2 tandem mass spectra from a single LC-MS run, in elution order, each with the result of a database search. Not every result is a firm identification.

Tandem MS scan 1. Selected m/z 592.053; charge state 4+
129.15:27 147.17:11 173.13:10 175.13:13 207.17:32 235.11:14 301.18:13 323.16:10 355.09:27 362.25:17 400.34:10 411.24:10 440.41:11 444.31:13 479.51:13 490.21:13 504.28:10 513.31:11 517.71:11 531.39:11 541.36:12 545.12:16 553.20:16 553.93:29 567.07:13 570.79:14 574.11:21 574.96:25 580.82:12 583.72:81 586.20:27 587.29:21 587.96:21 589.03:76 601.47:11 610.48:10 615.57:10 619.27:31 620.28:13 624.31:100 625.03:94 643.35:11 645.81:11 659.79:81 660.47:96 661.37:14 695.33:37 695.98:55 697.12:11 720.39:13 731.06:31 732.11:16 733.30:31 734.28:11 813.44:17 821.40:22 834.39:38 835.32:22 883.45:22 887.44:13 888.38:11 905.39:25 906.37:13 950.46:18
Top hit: DKLAQQHAAAAAAAAAATNQ[Deamidated]QGSAK - tentative / DKLAQQHAAAAAAAAAATN[Deamidated]QQGSAK - speculative / DKLAQQHAAAAAAAAAATNQQ[Deamidated]GSAK - speculative
The peaks do not settle the modification site.
Peaks accounted for (best match): y1 (147.17); y4 (362.25); b7^2 or b4-NH3 (411.24); y5 (490.21); b10^2 (517.71); b12^2 (589.03); y6 (619.27); y6+i (620.28); b13^2 (624.31); b14^2 (659.79); b15^2 (695.33); b16^2 (731.06); y7 (733.30); y7+i (734.28); b7 (821.40); y8 (834.39); y8+i (835.32); y9-H2O (887.44); y9 (905.39); y9+i (906.37)

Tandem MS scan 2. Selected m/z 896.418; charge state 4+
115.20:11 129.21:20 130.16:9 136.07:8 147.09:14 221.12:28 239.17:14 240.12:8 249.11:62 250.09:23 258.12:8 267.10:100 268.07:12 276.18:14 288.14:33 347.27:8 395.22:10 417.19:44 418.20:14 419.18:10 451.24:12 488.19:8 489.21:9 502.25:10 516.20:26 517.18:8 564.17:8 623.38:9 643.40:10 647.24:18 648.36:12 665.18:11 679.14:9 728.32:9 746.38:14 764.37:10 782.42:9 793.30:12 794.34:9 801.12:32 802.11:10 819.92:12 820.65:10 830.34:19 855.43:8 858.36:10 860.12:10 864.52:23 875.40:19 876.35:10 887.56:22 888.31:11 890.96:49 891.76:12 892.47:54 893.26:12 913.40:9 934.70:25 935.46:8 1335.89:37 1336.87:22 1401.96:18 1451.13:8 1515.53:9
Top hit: EHPW[Trp->Kynurenin]EVMPDLYFYRDPEEIEKEEQAAAEK - good
Formula: C160H232N38O54S
Peaks accounted for: imm Y (136.07); y1 (147.09); a2 (239.17); b2-H2O (249.11); y2-H2O (258.12); b2 (267.10); y2 (276.18); y3 (347.27); y4 (418.20); y5 (489.21); y9^2 (502.25); y11^2 or b14^3 (623.38); b5-H2O (665.18); y7-H2O or y18^3 (728.32); y7 (746.38); b6-H2O (764.37); b6 (782.42); y14^2 (801.12); y15^2 or y8-NH3 (858.36); y8 (875.40); y8+i (876.35); y22^3 (890.96); b7 (913.40); b14^2 or y23^3 (934.70); y22^2 (1335.89); y24^2 (1451.13); y25^2 (1515.53)

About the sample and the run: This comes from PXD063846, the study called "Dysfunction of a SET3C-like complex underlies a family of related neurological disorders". Taxonomy: Mus musculus. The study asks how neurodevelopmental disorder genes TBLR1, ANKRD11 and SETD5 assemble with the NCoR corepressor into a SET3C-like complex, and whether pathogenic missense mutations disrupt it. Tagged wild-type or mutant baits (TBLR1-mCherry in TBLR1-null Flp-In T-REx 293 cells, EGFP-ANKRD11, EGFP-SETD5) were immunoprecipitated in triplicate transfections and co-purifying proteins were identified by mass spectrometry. Proteolysis was carried out with trypsin. Fragmentation type: HCD. Fragment tolerance: 0.5 m/z.